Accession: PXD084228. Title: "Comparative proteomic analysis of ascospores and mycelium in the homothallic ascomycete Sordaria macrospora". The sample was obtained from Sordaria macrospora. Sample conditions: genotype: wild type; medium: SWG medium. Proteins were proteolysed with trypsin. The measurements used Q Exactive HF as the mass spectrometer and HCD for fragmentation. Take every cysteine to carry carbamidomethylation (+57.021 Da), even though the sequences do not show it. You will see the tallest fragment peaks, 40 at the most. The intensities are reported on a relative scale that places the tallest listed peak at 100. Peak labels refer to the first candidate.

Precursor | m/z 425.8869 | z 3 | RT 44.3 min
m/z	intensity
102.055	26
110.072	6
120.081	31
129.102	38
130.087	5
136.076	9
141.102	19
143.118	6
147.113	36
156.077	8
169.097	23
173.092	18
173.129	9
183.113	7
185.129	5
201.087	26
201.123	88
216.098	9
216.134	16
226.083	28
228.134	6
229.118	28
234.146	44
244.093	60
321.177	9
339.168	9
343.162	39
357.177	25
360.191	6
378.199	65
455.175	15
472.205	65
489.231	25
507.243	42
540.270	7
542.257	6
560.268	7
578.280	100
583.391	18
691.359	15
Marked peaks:
102.055  imm(E)
129.102  y1-H2O
130.087  y1-NH3
147.113  y1
173.092  int. AE-CO
185.129  int. IA
201.087  int. AE
201.123  a2
216.098  int. NE-CO
216.134  y2-H2O
226.083  int. NE-H2O
228.134  int. LN
229.118  b2
234.146  y2
244.093  int. NE
321.177  y3
339.168  int. LNE-H2O
343.162  b3
357.177  int. LNE
360.191  y4-H2O
378.199  y4
455.175  b4-NH3
472.205  b4
489.231  y5-H2O
507.243  y5
560.268  y6-H2O
578.280  y6
691.359  y7
Proposed peptide: DLNELIAEGSSK, probability 0.99
Mods: none; Formula: C53H90N14O22; Bonds covered: 10 of 11; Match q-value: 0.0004; Order not shown by the fragments: D1-L2